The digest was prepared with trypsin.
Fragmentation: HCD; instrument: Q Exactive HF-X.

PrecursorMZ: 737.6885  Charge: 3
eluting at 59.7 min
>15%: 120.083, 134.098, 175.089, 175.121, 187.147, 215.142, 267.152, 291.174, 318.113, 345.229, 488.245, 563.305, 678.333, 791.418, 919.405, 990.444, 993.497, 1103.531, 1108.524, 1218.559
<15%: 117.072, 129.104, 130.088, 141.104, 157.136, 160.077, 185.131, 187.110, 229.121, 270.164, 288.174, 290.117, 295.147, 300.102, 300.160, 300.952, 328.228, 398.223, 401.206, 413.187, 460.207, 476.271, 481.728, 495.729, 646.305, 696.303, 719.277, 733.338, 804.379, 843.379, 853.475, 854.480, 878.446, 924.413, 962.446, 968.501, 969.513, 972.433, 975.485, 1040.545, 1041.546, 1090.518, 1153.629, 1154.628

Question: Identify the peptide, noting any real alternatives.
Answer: FFVDHSADAIDW(+15.99)LDSMGIR
Estimated probability: 99%
Other possibilities: none in contention

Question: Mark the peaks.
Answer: 175.121 [y1] | 345.229 [y3] | 476.271 [y4] | 563.305 [y5] | 678.333 [y6] | 791.418 [y7] | 993.497 [y8] | 1108.524 [y9] | 295.147 [b2] | 646.305 [b5] | 733.338 [b6] | 804.379 [b7] | 919.405 [b8] | 460.207 [b8 2+] | 990.444 [b9] | 495.729 [b9 2+] | 1103.531 [b10] | 1218.559 [b11] | 975.485 [y8-H2O] | 488.245 [y8-H2O 2+] | 1090.518 [y9-H2O] | 972.433 [b9-H2O] | 267.152 [a2] | 962.446 [a9] | 157.136 [int(AI-CO)] | 185.131 [int(AI)] | 229.121 [int(ID)] | 290.117 [int(DW(+15.99)-CO)] | 300.160 [int(DAI)] | 318.113 [int(DW(+15.99))] | 120.083 [imm. F]